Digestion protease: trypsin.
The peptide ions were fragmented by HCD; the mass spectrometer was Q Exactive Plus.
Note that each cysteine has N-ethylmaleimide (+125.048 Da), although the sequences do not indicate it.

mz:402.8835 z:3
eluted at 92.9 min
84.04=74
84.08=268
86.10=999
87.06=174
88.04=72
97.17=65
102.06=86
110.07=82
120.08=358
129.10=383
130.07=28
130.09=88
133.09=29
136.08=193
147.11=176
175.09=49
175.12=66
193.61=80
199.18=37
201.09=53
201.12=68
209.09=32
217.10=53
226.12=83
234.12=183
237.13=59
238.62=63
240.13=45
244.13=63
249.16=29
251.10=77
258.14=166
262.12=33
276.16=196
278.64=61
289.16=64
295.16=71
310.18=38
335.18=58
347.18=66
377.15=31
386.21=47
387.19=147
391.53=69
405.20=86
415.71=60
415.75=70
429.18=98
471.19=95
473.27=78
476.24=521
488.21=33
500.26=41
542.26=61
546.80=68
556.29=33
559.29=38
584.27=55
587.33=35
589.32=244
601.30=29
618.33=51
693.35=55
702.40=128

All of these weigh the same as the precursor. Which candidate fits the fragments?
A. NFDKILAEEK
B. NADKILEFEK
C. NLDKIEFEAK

A

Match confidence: 99%
Annotated peaks:
  147.11 y1
  276.16 y2
  405.20 y3
  476.24 y4
  238.62 y4 2+
  589.32 y5
  295.16 y5 2+
  702.40 y6
  415.75 y7 2+
  473.27 y8 2+
  546.80 y9 2+
  262.12 b2
  377.15 b3
  618.33 b5
  129.10 y1-H2O
  130.09 y1-NH3
  258.14 y2-H2O
  387.19 y3-H2O
  488.21 b4-NH3
  601.30 b5-NH3
  87.06 a1
  234.12 a2
  201.09 int. AE
  244.13 int. DK
  84.04 immonium E-H2O
  84.08 immonium K-NH3
  86.10 immonium L/I
  88.04 immonium D
  102.06 immonium E
  120.08 immonium F